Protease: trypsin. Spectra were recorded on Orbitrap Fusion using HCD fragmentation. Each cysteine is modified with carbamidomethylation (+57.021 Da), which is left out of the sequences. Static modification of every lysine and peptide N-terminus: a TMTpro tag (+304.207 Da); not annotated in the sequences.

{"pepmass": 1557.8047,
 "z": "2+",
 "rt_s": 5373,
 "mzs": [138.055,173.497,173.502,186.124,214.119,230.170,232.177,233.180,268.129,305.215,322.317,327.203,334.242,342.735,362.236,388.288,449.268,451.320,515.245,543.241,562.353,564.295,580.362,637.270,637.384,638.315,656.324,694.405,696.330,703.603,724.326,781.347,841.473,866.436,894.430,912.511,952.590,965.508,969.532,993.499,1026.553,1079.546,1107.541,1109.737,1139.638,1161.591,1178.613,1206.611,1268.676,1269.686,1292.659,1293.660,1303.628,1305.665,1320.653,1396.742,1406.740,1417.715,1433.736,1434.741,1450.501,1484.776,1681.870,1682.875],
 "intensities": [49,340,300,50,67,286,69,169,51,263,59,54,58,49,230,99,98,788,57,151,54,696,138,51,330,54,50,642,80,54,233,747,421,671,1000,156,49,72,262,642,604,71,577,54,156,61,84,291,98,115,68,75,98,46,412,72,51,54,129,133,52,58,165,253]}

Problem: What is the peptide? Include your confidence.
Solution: GSDCGIVNVNIPTSGAEIGGAFGGEK (0.99)

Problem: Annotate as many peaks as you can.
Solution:
internal VN-CO 186.124
internal VN 214.119
cleaved tag 305.215
internal IVN 327.203
a1 334.242
b1 362.236
b2 449.268
y1 451.320
internal PTSGAE 543.241
y2-H2O 562.353
b3 564.295
y2 580.362
y3 637.384
y4 694.405
a4 696.330
b4 724.326
b5 781.347
y5 841.473
a6 866.436
b6 894.430
y6 912.511
a7 965.508
y7 969.532
b7 993.499
y8 1026.553
a8 1079.546
b8 1107.541
y9 1139.638
a9 1178.613
b9 1206.611
y10 1268.676
y10 isotope 1269.686
a10 1292.659
a10 isotope 1293.660
b10-NH3 1303.628
b10 1320.653
y12 1396.742
b11 1433.736
b11 isotope 1434.741
y15 1681.870
y15 isotope 1682.875